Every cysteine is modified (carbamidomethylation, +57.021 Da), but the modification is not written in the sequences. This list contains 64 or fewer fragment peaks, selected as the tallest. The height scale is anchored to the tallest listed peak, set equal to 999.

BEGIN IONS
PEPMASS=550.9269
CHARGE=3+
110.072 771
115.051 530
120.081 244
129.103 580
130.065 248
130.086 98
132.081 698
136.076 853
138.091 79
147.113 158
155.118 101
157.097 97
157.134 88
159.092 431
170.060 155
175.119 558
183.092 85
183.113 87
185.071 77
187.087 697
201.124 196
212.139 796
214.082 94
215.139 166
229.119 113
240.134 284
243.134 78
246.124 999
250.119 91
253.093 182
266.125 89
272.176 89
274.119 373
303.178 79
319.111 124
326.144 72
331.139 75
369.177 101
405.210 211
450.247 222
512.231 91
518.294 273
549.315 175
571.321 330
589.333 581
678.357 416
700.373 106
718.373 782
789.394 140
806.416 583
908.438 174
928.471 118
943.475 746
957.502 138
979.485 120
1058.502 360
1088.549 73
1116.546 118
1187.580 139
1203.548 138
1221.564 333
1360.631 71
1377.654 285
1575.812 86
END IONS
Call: SWGVYDHQEVFQR
Estimated confidence: 0.99
Other contenders: -
Theoretical neutral mass: 1649.7587 Da; Mass error: +0.1 ppm; Matched intensity: 52%; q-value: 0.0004; Source protein: Nuclear cap-binding protein subunit 3 (LOC118266595, A0A9R0D0F9); Organism: Spodoptera frugiperda; Precursor neutral mass: 1649.759 Da; Order taken from the database: S1-W2
Assigned peaks:
immonium H 110.07
immonium F 120.08
int. GV-CO 129.10
immonium Y 136.08
int. GV 157.10
immonium W 159.09
y1 175.12
int. EV-CO 201.12
int. EV 229.12
a2 246.12
int. DH 253.09
int. HQ 266.13
b2 274.12
y2 303.18
b3 331.14
y3 450.25
y4 549.32
y5 678.36
y6-NH3 789.39
y6 806.42
y7 943.48
y8 1058.50
y9-H2O 1203.55
y9 1221.56
y11-NH3 1360.63
y11 1377.65

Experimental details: Species in the dataset: Spodoptera frugiperda and Trichoplusia ni. The sample: strain: Sf21; material: cells; extract: tryptic peptides, high pH reversed-phase prefractionated; method: MaxQuant Andromeda peak list, HCD FTMS. Cleaved with trypsin. Where isotope peaks gave a fragment's charge, it was converted to its singly charged m/z.